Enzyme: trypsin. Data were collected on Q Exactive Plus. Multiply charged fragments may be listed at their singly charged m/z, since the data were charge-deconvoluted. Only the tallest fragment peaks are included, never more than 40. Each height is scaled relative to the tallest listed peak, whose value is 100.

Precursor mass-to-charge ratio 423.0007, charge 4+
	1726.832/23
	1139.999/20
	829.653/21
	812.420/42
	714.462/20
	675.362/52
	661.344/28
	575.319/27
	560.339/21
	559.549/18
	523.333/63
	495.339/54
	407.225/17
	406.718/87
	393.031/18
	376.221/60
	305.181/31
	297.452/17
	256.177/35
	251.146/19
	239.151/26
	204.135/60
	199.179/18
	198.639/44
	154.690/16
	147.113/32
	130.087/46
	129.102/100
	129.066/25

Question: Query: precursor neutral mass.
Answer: The m/z less the proton mass (1.00728), all multiplied by 4, is 1687.974 Da.

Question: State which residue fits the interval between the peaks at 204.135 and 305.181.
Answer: Peak-to-peak difference 101.046; matches threonine (T), residue mass 101.048.

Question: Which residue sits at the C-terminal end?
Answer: K = lysine.

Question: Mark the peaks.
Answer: 147.113 = y_1+ +K; 204.135 = y_2+ +G; 305.181 = y_3+ +T; 376.221 = y_4+ +A; 560.339 = y_6+ +AI; 675.362 = y_7+ +D; 812.420 = y_8+ +H; 406.718 = y_8++; 256.177 = b_2+ +VR; 523.333 = b_5+ +PAV; 129.102 = y_1-H2O+; 130.087 = y_1-NH3+; 575.319 = y_11-NH3++; 239.151 = b_2-NH3+; 495.339 = a_5+

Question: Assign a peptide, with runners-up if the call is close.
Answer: VRPAVQIIHDAIATGK - very strong

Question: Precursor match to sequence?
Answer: Compared with the calculated m/z (423.0006), the error amounts to +0.2 ppm.